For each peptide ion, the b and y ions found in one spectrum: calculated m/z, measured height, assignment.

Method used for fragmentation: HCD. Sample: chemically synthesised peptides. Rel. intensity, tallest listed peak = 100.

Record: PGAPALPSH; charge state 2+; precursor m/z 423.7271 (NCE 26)
621.34 | 100 y6
226.12 | 87 b3
340.16 | 86 y3
155.08 | 48 b2
311.17 | 41 y6++
749.39 | 30 y8
156.08 | 30 y1
507.29 | 22 b6
692.37 | 15 y7
453.25 | 12 y4
346.69 | 10 y7++
524.28 | 9 y5
394.21 | 9 b5
243.11 | 7 y2
691.38 | 6 b8
323.17 | 4 b4
604.35 | 3 b7

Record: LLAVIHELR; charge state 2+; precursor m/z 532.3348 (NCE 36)
837.49 | 100 y7
667.39 | 61 y5
554.30 | 53 y4
227.18 | 50 b2
766.46 | 34 y6
298.21 | 31 b3
288.20 | 23 y2
277.66 | 19 y4++
334.20 | 16 y5++
419.25 | 14 y7++
417.25 | 13 y3
175.12 | 11 y1
950.58 | 11 y8
383.73 | 9 y6++
475.79 | 7 y8++
397.28 | 6 b4
776.47 | 1 b7
647.42 | 1 b6

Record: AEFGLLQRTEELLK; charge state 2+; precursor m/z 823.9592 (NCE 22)
723.92 | 100 y12++
694.36 | 70 b12++
147.11 | 37 y1
637.82 | 34 b11++
1500.81 | 28 b13
1387.72 | 28 b12
260.20 | 28 y2
750.91 | 15 b13++
373.28 | 14 y3
1274.64 | 14 b11
502.32 | 13 y4
1129.66 | 13 y9
1145.59 | 10 b10

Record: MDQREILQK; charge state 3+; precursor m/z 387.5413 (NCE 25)
515.29 | 100 y8++
457.77 | 44 y7++
147.11 | 10 y1
388.26 | 9 y3
247.07 | 5 b2
275.17 | 4 y2
660.28 | 3 b5
773.36 | 2 b6
393.75 | 2 y6++
886.45 | 2 b7
330.64 | 2 b5++
501.34 | 1 y4
630.38 | 1 y5
531.23 | 1 b4
194.63 | 1 y3++
251.17 | 1 y4++
443.73 | 1 b7++

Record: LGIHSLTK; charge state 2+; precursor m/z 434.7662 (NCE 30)
378.22 | 100 y7++
585.34 | 89 y5
755.44 | 89 y7
293.17 | 57 y5++
448.28 | 53 y4
147.11 | 37 y1
349.71 | 32 y6++
248.16 | 24 y2
508.29 | 21 b5
698.42 | 19 y6
171.11 | 15 b2
361.24 | 10 y3
722.42 | 9 b7
621.37 | 9 b6
421.26 | 7 b4
284.20 | 2 b3
361.71 | 1 b7++

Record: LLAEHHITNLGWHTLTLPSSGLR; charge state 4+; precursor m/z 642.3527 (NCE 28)
780.75 | 100 y21+++
616.34 | 90 y6
308.67 | 63 y6++
818.44 | 31 y22+++
227.18 | 28 b2
830.47 | 19 y8
519.29 | 17 y5
613.33 | 16 b16+++
919.49 | 15 b16++
812.42 | 14 b14++
541.95 | 13 b14+++
876.97 | 11 y16++
714.05 | 9 y19+++
943.56 | 9 y9
729.43 | 9 y7
432.26 | 9 y4
701.37 | 8 b6
1044.60 | 7 y10
591.34 | 7 y11++
826.45 | 7 y15++
976.03 | 6 b17++
579.65 | 6 b15+++
769.43 | 6 y14++
761.90 | 6 b13++
508.27 | 5 b13+++
458.26 | 5 b8++
515.28 | 5 b9++
933.52 | 5 y17++
712.89 | 5 y13++
868.97 | 5 b15++
1002.04 | 4 y18++
757.07 | 4 y20+++
407.73 | 4 b7++
571.82 | 4 b10++
668.37 | 3 y18+++
651.02 | 3 b17+++
600.33 | 3 b11++
365.22 | 3 y7++
564.31 | 3 b5
814.46 | 3 b7
345.22 | 2 y3
175.12 | 2 y1
298.21 | 2 b3
351.19 | 2 b6++
684.38 | 2 y12++
760.40 | 1 b21+++
1181.66 | 1 y11
683.37 | 1 b18+++
427.26 | 1 b4

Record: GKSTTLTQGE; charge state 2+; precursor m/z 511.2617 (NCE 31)
205.08 | 100 y2
148.06 | 70 y1
588.34 | 45 b6
817.44 | 42 b8
689.38 | 29 b7
186.12 | 29 b2
434.19 | 24 y4
333.14 | 22 y3
874.46 | 19 b9
374.20 | 18 b4
475.25 | 14 b5
547.27 | 3 y5
648.32 | 3 y6
273.16 | 3 b3
409.22 | 2 b8++

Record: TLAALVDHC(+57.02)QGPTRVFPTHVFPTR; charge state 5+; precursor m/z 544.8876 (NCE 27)
215.14 | 100 b2
520.29 | 65 y4
619.36 | 42 y5
373.22 | 33 y3
718.02 | 31 y18+++
751.04 | 23 y19+++
679.68 | 21 y17+++
378.71 | 19 y6++
286.18 | 16 b3
788.74 | 12 y20+++
633.99 | 10 y16+++
812.42 | 5 y21+++
175.12 | 4 y1
357.21 | 3 b4
806.44 | 3 y14++
756.42 | 3 y6
537.96 | 3 y14+++
950.49 | 3 y16++
477.76 | 3 y8++
870.47 | 2 y15++
518.96 | 2 y13+++
954.52 | 2 y8
580.65 | 2 y15+++
551.30 | 2 y9++
783.40 | 2 b21+++
310.18 | 2 y5++
260.65 | 2 y4++
932.48 | 1 b17++
632.31 | 1 b12++
857.46 | 1 y7
836.10 | 1 y22+++
276.17 | 1 y2
701.36 | 1 b19+++
600.83 | 1 y10++
429.24 | 1 y7++

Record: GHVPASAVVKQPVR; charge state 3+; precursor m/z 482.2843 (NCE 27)
576.35 | 100 y11++
195.09 | 47 b2
625.88 | 31 y12++
294.16 | 31 b3
627.39 | 12 y5
499.30 | 11 y4
726.46 | 10 y6
371.24 | 8 y3
620.32 | 6 b7
492.30 | 6 y9++
719.38 | 5 b8
314.20 | 3 y5++
527.82 | 3 y10++
175.12 | 3 y1
825.53 | 3 y7
363.73 | 2 y6++
983.60 | 2 y9
818.45 | 2 b9
1054.64 | 1 y10
896.57 | 1 y8
360.20 | 1 b8++
448.79 | 1 y8++
413.27 | 1 y7++
310.66 | 1 b7++
549.28 | 1 b6
537.81 | 1 b11++
946.55 | 1 b10
462.25 | 1 b5
409.73 | 1 b9++
250.15 | 1 y4++
274.19 | 1 y2
635.87 | 1 b13++
1151.69 | 1 y11
391.21 | 1 b4
275.14 | 1 b6++
186.12 | 1 y3++

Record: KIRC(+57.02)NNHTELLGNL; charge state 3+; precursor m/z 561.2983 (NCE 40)
577.28 | 100 b9++
633.82 | 58 b10++
132.10 | 38 y1
462.24 | 31 b7++
512.76 | 25 b8++
786.40 | 12 b6
690.36 | 9 b11++
718.88 | 8 b12++
923.46 | 8 b7
775.90 | 7 b13++
246.14 | 6 y2
672.36 | 4 b5

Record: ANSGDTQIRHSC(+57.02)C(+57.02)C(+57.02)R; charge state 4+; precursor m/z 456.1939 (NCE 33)
689.30 | 100 y10++
574.75 | 71 y8++
746.81 | 66 y11++
638.78 | 64 y9++
775.32 | 60 y12++
518.21 | 49 y7++
459.87 | 34 y10+++
742.24 | 30 y5
186.09 | 25 b2
546.23 | 20 y13+++
495.18 | 18 y3
879.30 | 18 y6
655.21 | 17 y4
517.22 | 16 y12+++
818.84 | 16 y13++
824.32 | 15 b14++
175.12 | 14 y1
498.21 | 10 y11+++
440.15 | 9 y6++
426.19 | 5 y9+++
549.89 | 3 b14+++
335.15 | 3 y2
273.12 | 3 b3

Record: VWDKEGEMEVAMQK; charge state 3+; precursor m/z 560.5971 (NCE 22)
697.82 | 100 y12++
790.86 | 72 y13++
286.15 | 24 b2
576.32 | 21 y5
477.25 | 20 y4
552.74 | 15 b9++
705.36 | 14 y6
844.38 | 9 b7
640.30 | 8 y11++
418.70 | 6 y7++
406.21 | 6 y3
836.40 | 6 y7
602.27 | 6 b10++
1104.47 | 6 b9
488.22 | 5 b8++
288.66 | 4 y5++
422.70 | 4 b7++
147.11 | 4 y1
975.42 | 3 b8
275.17 | 3 y2
637.79 | 3 b11++
401.18 | 2 b3
1022.46 | 2 y9
767.34 | 1 b13++
1151.51 | 1 y10
658.32 | 1 b5
703.31 | 1 b12++
715.34 | 1 b6
1274.57 | 1 b11